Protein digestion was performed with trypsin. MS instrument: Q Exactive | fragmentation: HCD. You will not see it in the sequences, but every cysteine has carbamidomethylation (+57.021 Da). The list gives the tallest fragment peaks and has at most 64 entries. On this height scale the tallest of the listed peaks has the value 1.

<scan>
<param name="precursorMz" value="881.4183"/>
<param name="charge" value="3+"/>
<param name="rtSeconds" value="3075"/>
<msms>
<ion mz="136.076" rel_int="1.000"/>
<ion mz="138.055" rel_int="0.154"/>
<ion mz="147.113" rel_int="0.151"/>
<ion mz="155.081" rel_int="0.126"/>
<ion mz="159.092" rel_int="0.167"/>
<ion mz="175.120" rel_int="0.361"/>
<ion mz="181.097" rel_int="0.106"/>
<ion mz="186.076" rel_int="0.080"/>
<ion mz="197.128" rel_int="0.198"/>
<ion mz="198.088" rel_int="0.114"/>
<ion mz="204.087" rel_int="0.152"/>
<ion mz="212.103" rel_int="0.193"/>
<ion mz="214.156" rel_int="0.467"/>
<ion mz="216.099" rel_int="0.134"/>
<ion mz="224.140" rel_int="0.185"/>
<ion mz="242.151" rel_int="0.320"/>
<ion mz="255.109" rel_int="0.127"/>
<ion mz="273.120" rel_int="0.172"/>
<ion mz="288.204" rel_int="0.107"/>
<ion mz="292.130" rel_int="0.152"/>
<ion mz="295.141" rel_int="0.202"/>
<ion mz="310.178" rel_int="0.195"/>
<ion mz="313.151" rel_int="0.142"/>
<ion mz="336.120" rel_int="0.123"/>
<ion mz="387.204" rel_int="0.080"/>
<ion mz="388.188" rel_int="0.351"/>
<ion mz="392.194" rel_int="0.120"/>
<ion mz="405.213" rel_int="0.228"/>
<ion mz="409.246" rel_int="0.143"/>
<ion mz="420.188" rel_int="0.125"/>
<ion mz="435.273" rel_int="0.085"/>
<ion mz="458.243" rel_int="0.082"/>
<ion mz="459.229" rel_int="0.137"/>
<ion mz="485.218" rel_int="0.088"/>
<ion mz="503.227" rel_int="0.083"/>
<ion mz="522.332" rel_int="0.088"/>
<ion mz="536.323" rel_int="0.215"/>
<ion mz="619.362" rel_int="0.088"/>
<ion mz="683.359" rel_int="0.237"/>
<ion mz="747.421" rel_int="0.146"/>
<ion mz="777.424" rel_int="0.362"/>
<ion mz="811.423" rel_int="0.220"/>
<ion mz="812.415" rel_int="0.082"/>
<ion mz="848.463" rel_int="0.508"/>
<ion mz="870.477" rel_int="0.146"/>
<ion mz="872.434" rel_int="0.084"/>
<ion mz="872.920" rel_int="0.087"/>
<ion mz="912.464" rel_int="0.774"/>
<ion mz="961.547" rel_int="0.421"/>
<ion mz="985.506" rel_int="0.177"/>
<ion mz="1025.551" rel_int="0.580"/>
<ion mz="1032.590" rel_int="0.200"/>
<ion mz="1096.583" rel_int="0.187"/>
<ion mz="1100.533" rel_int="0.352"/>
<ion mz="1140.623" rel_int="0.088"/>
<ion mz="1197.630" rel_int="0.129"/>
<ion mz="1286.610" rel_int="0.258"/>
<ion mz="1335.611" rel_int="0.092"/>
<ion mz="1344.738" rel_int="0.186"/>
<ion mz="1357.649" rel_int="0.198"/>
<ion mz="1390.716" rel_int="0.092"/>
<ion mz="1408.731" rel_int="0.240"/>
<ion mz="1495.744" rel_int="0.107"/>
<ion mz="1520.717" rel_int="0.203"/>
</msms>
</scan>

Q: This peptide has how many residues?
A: Length: 23 residues.

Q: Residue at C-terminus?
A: R (arginine).

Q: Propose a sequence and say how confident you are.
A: GSQFTYGDYQSPNTAITQM[Oxidation]TFLR
Estimated confidence: 99%

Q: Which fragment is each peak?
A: 175.120 = y1, 288.204 = y2, 435.273 = y3, 536.323 = y4, 683.359 = y5, 811.423 = y6, 912.464 = y7, 1025.551 = y8, 1096.583 = y9, 1197.630 = y10, 1408.731 = y12, 1495.744 = y13, 812.415 = y14++, 273.120 = b3, 420.188 = b4, 619.362 = y5-CH4SO, 747.421 = y6-CH4SO, 848.463 = y7-CH4SO, 961.547 = y8-CH4SO, 1032.590 = y9-CH4SO, 1344.738 = y12-CH4SO, 1390.716 = y12-H2O, 255.109 = b3-H2O, 503.227 = b5-H2O, 392.194 = a4, 295.141 = internal QSP-H2O, 313.151 = internal QSP, 336.120 = internal YGD, 136.076 = immonium Y

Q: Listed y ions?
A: y1, y2, y3, y4, y5, y6, y7, y8, y9, y10, y12, y13 and y14.

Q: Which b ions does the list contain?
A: b3 and b4.

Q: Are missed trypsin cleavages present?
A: Zero.